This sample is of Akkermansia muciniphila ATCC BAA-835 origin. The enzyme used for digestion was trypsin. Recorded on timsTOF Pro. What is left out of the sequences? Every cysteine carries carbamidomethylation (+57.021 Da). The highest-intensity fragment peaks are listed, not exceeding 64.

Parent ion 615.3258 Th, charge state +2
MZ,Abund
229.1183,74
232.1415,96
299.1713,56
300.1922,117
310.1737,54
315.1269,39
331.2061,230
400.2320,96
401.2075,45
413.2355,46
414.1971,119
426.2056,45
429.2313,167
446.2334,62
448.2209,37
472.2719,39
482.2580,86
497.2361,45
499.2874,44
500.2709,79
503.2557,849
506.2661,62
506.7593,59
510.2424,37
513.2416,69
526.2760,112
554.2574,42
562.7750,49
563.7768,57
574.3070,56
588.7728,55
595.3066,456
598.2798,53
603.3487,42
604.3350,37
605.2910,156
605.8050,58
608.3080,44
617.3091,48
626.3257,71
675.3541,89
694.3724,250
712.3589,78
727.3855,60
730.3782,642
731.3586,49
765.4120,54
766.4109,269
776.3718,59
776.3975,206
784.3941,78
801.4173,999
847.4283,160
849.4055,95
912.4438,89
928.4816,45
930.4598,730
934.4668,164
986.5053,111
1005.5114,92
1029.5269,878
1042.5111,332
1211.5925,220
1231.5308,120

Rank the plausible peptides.
SIVEANIGDVGR - 99%

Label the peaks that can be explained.
int. VE (229.1183) | y2 (232.1415) | int. ANI (299.1713) | b3 (300.1922) | int. EAN (315.1269) | y3 (331.2061) | y8^2 (401.2075) | int. IVEA (413.2355) | int. VEAN (414.1971) | b4 (429.2313) | y4 (446.2334) | a5 (472.2719) | b5-H2O (482.2580) | b5 (500.2709) | y5 (503.2557) | y10-H2O^2 (506.2661) | y10-NH3^2 (506.7593) | y7-H2O (712.3589) | b7 (727.3855) | y7 (730.3782) | b8-H2O (766.4109) | y8-NH3 (784.3941) | y8 (801.4173) | y9-H2O (912.4438) | y9 (930.4598) | y10 (1029.5269)

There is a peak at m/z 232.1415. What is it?
m/z 232.1415 = y2; the last 2 residues (GR), charge 1+.

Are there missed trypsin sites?
None.